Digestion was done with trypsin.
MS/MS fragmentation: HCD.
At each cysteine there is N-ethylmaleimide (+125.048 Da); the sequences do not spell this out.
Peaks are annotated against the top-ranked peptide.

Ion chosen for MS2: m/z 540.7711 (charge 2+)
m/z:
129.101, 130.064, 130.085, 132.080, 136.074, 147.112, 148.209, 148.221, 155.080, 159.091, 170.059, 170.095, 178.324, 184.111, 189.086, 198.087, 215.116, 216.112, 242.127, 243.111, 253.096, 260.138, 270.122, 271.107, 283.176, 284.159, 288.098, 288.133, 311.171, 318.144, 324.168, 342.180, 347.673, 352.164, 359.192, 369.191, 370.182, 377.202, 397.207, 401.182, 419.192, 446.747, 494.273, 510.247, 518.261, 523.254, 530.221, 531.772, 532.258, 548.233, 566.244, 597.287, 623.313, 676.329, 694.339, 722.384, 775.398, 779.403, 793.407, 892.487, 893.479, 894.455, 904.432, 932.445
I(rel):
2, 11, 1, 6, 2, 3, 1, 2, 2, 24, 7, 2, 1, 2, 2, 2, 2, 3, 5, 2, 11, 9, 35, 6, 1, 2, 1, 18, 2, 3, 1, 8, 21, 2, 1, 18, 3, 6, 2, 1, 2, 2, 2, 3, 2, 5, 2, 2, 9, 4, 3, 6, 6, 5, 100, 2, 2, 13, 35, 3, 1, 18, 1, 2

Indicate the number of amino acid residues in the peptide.
Peptide length = 9 residues.

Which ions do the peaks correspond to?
{"y1 +K": 147.11, "y3 +TE": 377.20, "y5 +GY": 597.29, "y6 +P": 694.34, "y6++": 347.67, "y7 +V": 793.41, "y7++": 397.21, "y8 +T": 894.46, "b2 +WT": 288.13, "y1-H2O": 129.10, "y1-NH3": 130.09, "y3-H2O": 359.19, "y6-H2O": 676.33, "y7-H2O": 775.40, "b2-H2O": 270.12, "b3-H2O": 369.19, "a2": 260.14, "p-NH3++": 532.26, "internal-PG": 155.08, "internal-PGY": 318.14, "internal-PGYT": 419.19, "internal-PGYTE": 548.23, "imm. Y": 136.07, "imm. W": 159.09}

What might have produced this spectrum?
* WTVPGYTEK (99%)

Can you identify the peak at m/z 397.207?
The ion observed at m/z 397.207 is y7++. It represents the last 7 residues (VPGYTEK), charge 2+.

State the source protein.
ATP synthase subunit d, mitochondrial (AAT19DRAFT_14912, A0A2T0A9B8, Rhodotorula toruloides), residues 204 to 212; it is shared, with other genes numbering 2.

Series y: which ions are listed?
y1, y3, y5, y6, y7 and y8.

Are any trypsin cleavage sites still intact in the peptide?
No site was missed.